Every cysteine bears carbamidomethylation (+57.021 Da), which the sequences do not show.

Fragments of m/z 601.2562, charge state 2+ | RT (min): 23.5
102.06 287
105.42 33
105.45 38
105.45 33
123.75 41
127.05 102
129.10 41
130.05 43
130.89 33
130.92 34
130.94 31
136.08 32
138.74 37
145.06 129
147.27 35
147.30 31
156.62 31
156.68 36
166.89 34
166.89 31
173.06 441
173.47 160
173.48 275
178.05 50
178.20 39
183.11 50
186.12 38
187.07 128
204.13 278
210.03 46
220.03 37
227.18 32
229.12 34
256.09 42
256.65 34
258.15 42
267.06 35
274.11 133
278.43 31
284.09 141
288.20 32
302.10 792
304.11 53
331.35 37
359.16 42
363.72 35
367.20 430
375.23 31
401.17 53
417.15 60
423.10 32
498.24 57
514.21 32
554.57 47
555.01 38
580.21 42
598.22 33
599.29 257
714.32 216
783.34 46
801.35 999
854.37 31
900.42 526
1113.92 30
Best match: DGEVSDTMYGK - firm, 99%
Formula: C49H76N12O21S | Theoretical neutral mass: 1200.4969 Da | Error: +0.8 ppm | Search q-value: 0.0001 | From protein: DNA-directed RNA polymerase subunit alpha (rpoA, Q72CF4) | Residues: 27-37 | Organism: Nitratidesulfovibrio vulgaris | Neutral mass: 1200.498 Da | Residues the ladder does not order: D1-G2, G10-K11
Peak labels:
102.06 287 immonium E
105.42 33 ?
105.45 38 ?
105.45 33 ?
123.75 41 ?
127.05 102 ?
129.10 41 y1-H2O
130.05 43 ?
130.89 33 ?
130.92 34 ?
130.94 31 ?
136.08 32 immonium Y
138.74 37 ?
145.06 129 a2
147.27 35 ?
147.30 31 ?
156.62 31 ?
156.68 36 ?
166.89 34 ?
166.89 31 ?
173.06 441 b2
173.47 160 ?
173.48 275 ?
178.05 50 ?
178.20 39 ?
183.11 50 ?
186.12 38 y2-H2O
187.07 128 int(GE)
204.13 278 y2
210.03 46 ?
220.03 37 ?
227.18 32 ?
229.12 34 int(EV)
256.09 42 ?
256.65 34 ?
258.15 42 ?
267.06 35 ?
274.11 133 a3
278.43 31 ?
284.09 141 b3-H2O
288.20 32 ?
302.10 792 b3
304.11 53 int(SDT)
331.35 37 ?
359.16 42 ?
363.72 35 ?
367.20 430 y3
375.23 31 ?
401.17 53 b4
417.15 60 ?
423.10 32 ?
498.24 57 y4
514.21 32 ?
554.57 47 ?
555.01 38 ?
580.21 42 ?
598.22 33 ?
599.29 257 y5
714.32 216 y6
783.34 46 y7-H2O
801.35 999 y7
854.37 31 ?
900.42 526 y8
1113.92 30 ?

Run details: The sample comes from Nitratidesulfovibrio vulgaris str. Hildenborough. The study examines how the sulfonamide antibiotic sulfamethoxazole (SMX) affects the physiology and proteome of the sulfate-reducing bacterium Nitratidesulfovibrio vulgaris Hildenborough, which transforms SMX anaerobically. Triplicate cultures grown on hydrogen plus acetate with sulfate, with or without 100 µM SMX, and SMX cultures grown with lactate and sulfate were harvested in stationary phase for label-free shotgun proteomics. Conditions of this sample: strain: Hildenborough DSM 644; material: whole cell pellet; treatment: no sulfamethoxazole; dose: 0 µM; medium: hydrogen, acetate, sulfate; time: day 31, late stationary phase; extract: tryptic digest of crude extract. The protease used was trypsin. Note that the data were acquired on Orbitrap Fusion with HCD fragmentation.